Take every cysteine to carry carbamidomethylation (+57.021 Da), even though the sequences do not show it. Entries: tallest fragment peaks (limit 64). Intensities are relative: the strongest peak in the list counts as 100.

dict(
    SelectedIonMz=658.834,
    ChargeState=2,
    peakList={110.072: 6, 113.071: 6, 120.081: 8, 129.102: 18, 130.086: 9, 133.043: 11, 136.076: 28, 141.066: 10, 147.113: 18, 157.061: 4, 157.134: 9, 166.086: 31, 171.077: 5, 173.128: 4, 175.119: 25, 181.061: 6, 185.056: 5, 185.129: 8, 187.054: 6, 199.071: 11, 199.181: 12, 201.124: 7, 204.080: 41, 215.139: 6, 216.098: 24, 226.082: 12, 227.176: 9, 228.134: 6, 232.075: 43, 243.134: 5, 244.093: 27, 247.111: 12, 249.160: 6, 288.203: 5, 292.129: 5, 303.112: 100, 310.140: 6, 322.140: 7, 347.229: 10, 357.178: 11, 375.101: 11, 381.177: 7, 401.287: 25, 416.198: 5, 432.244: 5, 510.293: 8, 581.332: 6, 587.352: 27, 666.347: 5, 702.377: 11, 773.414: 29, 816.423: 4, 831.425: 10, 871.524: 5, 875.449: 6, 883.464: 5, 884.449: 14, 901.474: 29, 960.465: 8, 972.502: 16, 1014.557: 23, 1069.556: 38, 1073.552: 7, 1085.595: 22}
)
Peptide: CAALQADADLLR - 99%
PTMs: only the fixed ones; Monoisotopic mass: 1315.6554 Da; Precursor neutral mass: 1315.653 Da; Stretches of unproven order: C1-A2, A8-D9
Explained peaks:
a1	133.043
int AL-CO	157.134
y1	175.119
int AL	185.129
int LL-CO	199.181
a2	204.080
int LL	227.176
b2	232.075
y2	288.203
b3	303.112
y3	401.287
b4	416.198
y5	587.352
y6	702.377
y7	773.414
y8-H2O	883.464
y8-NH3	884.449
y8	901.474
y9	1014.557
y10	1085.595

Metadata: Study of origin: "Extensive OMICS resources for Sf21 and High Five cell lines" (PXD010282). Organisms in this study: Spodoptera frugiperda and Trichoplusia ni. Sample conditions: strain: Sf21; material: cells; extract: tryptic peptides, high pH reversed-phase prefractionated; method: MaxQuant Andromeda peak list, HCD FTMS. Proteolysis was carried out with trypsin. Charge deconvolution was applied to those fragments whose charge was readable.